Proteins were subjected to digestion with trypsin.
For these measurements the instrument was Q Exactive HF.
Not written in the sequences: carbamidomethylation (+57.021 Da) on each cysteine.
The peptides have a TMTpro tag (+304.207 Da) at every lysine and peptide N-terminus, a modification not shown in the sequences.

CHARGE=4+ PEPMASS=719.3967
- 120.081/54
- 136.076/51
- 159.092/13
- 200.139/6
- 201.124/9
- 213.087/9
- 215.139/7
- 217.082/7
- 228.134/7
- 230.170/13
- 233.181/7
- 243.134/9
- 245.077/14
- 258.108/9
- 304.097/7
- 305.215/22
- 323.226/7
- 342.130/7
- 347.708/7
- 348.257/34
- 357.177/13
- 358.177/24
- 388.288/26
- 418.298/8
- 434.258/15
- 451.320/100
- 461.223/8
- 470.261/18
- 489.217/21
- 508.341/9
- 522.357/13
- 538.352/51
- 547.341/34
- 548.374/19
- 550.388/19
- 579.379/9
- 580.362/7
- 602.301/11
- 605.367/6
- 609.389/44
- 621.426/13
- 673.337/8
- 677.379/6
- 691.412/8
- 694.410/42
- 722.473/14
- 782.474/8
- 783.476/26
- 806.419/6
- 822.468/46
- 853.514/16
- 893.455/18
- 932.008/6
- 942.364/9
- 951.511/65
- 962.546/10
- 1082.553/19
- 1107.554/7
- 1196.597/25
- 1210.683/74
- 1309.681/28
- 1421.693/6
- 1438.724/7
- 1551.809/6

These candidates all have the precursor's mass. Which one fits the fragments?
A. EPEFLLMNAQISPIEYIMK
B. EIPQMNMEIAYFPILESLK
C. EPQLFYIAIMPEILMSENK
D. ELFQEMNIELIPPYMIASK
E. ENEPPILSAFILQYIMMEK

D: ELFQEMNIELIPPYMIASK. Looking at matched b and y ions, we get 2 for A, 3 for B, 4 for C, 16 for D and 3 for E.

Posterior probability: 0.99
Fragment ions:
ion	m/z
y1	451.320
y2	538.352
y3	609.389
y4	722.473
y5	853.514
y8	1210.683
b1	434.258
b2	547.341
b3	694.410
b4	822.468
b5	951.511
b6	1082.553
b7	1196.597
b8	1309.681
b9	1438.724
b10	1551.809
b9-NH3	1421.693
int NI-CO	200.139
int IE-CO	215.139
int NI	228.134
int IE	243.134
int QE	258.108
int NIE	357.177
int PPY	358.177
int NIEL	470.261
int PPYM	489.217
int PPYMI	602.301
int PPYMIA	673.337
immonium F	120.081
immonium Y	136.076
whole tag	305.215